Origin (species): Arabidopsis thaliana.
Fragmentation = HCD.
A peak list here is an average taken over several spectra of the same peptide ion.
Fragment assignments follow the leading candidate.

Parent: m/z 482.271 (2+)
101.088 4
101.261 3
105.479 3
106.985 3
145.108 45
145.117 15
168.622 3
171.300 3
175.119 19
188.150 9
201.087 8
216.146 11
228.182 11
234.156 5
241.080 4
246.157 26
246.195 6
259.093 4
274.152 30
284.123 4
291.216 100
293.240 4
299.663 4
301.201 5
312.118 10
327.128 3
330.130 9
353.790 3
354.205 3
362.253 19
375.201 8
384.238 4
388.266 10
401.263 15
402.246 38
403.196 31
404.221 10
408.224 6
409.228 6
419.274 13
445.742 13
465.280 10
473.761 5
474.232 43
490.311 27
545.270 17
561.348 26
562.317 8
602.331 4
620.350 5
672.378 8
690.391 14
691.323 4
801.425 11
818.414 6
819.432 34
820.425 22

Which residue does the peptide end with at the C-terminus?
Lysine, written K.

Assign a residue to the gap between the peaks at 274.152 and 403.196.
gap=129.044; residue=glutamate (E); residue mass=129.043

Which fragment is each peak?
291.216 -> y(1)+, 362.253 -> y(2)+, 419.274 -> y(3)+, 490.311 -> y(4)+, 561.348 -> y(5)+, 690.391 -> y(6)+, 274.152 -> b(1)+, 403.196 -> b(2)+, 474.232 -> b(3)+, 545.270 -> b(4)+, 401.263 -> y(3)-H2O+, 402.246 -> y(3)-NH3+, 672.378 -> y(6)-H2O+, 246.157 -> a(1)+, 375.201 -> a(2)+, 473.761 -> p-NH3++, 201.087 -> internal-EA, 145.108 -> cleaved tag

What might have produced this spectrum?
(+144.10)-EEAAGAK(+144.10)
Est. probability: 99%